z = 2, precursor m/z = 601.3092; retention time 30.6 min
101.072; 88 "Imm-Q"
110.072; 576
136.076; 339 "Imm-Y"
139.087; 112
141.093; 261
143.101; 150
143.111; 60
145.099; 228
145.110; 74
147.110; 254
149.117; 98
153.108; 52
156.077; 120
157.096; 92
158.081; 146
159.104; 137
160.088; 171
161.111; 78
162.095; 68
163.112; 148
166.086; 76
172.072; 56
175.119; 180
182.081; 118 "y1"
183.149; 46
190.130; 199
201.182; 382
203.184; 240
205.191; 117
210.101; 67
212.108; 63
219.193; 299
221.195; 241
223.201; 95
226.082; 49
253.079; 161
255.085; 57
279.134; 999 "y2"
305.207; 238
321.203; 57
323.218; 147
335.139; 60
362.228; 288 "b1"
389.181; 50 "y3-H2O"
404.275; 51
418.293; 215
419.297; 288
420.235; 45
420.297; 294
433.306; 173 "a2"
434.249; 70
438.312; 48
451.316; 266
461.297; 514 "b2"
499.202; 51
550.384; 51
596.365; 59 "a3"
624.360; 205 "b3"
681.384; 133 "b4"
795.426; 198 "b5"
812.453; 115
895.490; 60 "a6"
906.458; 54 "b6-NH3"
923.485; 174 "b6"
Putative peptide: (itraq8)-GVYGNQPY
Conf.: almost certain
Chemical formula: C48[13C]7H80N13[15N]O16
Theoretical neutral mass: 1200.6082 Da
Mass error: -3.6 ppm
Share of listed intensity explained: 33%
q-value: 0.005
Source protein: VWFA domain-containing protein (C7M84_015310, A0A423SR26)
Position in protein: 103-110
Organism: Penaeus vannamei
Measured neutral mass: 1200.604 Da
Cleavage: one end was not made by the enzyme

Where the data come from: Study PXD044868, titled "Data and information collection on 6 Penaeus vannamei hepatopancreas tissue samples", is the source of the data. The material is from Penaeus vannamei. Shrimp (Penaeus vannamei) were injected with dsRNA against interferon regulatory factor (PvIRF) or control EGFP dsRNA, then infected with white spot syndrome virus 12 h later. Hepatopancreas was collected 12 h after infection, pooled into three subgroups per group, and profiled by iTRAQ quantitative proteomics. Sample details: material: hepatopancreas; treatment: white spot syndrome virus infection; time: 12 h post infection. Proteins were cut into peptides with trypsin. The instrument used was Q Exactive HF.